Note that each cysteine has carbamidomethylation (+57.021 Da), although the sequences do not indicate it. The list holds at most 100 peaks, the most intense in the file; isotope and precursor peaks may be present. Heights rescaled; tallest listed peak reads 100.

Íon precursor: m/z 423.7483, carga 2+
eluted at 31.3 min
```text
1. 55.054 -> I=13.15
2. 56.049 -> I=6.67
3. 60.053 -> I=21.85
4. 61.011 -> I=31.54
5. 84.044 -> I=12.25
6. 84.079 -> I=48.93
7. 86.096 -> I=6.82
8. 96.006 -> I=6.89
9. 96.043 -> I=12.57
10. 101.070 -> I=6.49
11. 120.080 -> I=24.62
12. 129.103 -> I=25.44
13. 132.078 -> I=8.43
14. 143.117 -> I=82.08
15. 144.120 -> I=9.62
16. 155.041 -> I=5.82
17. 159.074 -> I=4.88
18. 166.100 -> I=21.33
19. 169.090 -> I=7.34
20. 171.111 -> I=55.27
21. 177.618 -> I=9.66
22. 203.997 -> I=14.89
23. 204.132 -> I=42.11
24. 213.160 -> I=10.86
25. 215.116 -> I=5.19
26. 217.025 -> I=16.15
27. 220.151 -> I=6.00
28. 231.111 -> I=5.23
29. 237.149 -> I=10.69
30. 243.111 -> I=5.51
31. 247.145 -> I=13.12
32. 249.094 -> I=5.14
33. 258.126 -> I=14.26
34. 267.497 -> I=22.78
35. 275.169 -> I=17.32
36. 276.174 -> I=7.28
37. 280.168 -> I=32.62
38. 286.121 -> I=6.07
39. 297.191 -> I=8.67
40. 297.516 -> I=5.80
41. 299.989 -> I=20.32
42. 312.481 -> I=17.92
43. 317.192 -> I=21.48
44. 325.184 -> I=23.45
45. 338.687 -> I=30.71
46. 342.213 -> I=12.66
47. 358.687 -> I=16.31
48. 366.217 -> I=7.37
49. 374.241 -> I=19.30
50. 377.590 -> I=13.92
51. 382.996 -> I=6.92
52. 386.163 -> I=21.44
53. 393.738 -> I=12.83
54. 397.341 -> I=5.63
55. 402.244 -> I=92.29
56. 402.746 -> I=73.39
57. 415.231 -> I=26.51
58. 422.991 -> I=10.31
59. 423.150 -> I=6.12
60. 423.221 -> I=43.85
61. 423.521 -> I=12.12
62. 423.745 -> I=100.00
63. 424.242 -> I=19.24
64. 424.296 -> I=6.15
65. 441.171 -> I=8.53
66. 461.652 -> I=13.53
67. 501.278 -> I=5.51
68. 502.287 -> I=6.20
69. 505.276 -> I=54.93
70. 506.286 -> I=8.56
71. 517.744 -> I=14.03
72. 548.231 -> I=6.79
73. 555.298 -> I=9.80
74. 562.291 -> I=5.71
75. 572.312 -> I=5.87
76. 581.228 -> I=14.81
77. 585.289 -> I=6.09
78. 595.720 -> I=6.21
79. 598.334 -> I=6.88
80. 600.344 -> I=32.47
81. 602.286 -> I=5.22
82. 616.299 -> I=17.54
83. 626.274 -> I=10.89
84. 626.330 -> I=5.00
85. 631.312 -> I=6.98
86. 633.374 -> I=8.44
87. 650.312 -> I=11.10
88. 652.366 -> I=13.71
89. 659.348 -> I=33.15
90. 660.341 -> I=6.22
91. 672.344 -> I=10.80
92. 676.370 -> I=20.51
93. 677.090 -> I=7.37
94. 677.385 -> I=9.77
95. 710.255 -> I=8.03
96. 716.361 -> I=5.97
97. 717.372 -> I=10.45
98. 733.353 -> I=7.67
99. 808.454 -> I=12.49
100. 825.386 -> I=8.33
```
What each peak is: 204.132 = y(2); 275.169 = y(3); 374.241 = y(4); 505.276 = y(5); 676.370 = y(6); 338.687 = y(6)^2; 171.111 = b(2); 342.213 = b(3); 572.312 = b(5); 659.348 = y(6)-NH3; 325.184 = b(3)-NH3; 555.298 = b(5)-NH3; 626.330 = b(6)-NH3; 143.117 = a(2); 415.231 = precursor-NH3^2; 423.745 = precursor^2; 84.079 = immonium K-NH3; 86.096 = immonium L/I; 144.120 = a(2) iso1; 276.174 = y(3) iso1; 424.242 = precursor^2 iso1
Rank 1: GLK(+43.01)MVAGK
Conf.: highly likely, 90%
Chemical formula: C36H67N11O10S; Backbone bonds with an ion: 5 of 7; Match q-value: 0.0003; Protein match: Nucleoside diphosphate kinase (ndk, I3R868); Organism: Haloferax mediterranei; Precursor neutral mass: 845.482 Da

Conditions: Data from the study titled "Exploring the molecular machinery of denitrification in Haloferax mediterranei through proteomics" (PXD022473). Organism: Haloferax mediterranei ATCC 33500. The proteins had been digested by trypsin. Spectra were acquired by CID fragmentation.